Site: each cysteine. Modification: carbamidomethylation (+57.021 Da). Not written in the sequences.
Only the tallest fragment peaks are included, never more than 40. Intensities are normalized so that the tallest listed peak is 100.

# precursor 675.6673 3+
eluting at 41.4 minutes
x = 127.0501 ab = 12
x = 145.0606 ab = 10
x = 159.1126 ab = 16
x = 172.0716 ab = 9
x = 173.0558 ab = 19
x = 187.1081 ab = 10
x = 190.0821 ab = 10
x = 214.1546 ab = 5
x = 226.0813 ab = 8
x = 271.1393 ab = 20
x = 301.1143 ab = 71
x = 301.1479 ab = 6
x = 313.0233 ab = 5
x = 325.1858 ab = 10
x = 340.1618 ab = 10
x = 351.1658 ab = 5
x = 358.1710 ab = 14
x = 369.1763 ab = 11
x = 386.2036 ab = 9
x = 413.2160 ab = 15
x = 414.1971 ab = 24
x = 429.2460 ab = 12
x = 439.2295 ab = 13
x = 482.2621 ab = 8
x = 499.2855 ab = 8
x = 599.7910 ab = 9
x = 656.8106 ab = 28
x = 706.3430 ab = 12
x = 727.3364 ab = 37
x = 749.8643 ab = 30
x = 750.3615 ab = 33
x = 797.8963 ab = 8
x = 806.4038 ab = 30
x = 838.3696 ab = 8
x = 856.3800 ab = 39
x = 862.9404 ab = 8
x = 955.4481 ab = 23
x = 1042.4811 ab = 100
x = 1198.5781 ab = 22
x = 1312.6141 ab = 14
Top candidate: GDQLLSVNGVSVEGEQHEK
Reliability: secure
Not ruled out: -
PTMs: none | Chemical formula: C84H137N25O33 | Precursor mass error: -0.5 ppm | Matched intensity: 83% | Taxon: Homo sapiens | Observed mass: 2023.980 Da
Fragment assignments: y9 1042.4811; b3 301.1143; y7 856.3800; y6 727.3364; y14²⁺+i 750.3615; y15²⁺ 806.4038; y14²⁺ 749.8643; y12²⁺ 656.8106; b4 414.1971; y8 955.4481; y11 1198.5781; y4²⁺ 271.1393; b2 173.0558; internal SV-CO 159.1126; y3 413.2160; y12 1312.6141; internal SVNG 358.1710; y13²⁺ 706.3430; a2 145.0606; internal SV 187.1081; y11²⁺ 599.7910; a4 386.2036; internal NG 172.0716; y16²⁺ 862.9404; y15-NH3²⁺ 797.8963; y7-H2O 838.3696

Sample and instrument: Sample organism: Homo sapiens. The peptides result from digestion with trypsin. MS2 fragmentation method: HCD.